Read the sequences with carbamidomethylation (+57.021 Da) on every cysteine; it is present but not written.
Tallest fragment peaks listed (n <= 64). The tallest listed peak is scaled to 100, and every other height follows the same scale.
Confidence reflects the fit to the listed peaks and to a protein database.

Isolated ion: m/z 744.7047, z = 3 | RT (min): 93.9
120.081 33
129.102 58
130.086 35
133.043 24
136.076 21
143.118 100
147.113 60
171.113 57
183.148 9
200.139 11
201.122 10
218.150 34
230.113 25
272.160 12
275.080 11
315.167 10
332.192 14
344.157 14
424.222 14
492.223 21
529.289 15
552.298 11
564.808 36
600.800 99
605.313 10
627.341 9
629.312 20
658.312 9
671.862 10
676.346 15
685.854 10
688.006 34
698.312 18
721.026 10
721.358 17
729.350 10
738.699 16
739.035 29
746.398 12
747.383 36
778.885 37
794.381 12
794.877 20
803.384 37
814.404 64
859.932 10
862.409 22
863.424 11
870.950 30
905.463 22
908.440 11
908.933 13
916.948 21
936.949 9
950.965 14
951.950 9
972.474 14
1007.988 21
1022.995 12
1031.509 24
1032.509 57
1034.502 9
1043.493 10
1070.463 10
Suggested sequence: AVTQNLPLPLDGIDAALCNAK and a calcium ion in place of two protons (+37.947 Da), position not fixed by the fragments
Estimated probability: 0.90
Labelled peaks:
y1-H2O	129.102
y1-NH3	130.086
imm C(cam)	133.043
a2	143.118
y1	147.113
b2	171.113
y2-H2O	200.139
y2-NH3	201.122
y2	218.150
internal TQ	230.113
b3	272.160
internal CN	275.080
y3-NH3	315.167
y3	332.192
internal TQN	344.157
y4	492.223
y5	605.313
b6	627.341
y6	676.346
y19^3+	688.006
y13^2+	698.312
y20^3+	721.026
y20^3+ 13C	721.358
precursor-H2O^3+	738.699
precursor-NH3^3+	739.035
y7	747.383
y15-H2O^2+	794.381
y15-NH3^2+	794.877
y15^2+	803.384
y16^2+	859.932
y8	862.409
y17-NH3^2+	908.440
y17^2+	916.948
y18-NH3^2+	972.474
y19-NH3^2+	1022.995
y19^2+	1031.509
y10	1032.509

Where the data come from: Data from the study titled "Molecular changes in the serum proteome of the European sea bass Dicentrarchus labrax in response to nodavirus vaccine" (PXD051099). The sample was taken from Dicentrarchus labrax. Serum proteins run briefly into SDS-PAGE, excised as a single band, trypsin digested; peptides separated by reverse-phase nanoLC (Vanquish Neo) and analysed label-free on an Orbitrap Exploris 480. Sample conditions: material: blood serum. Protease: trypsin. Acquired on Orbitrap Exploris 480.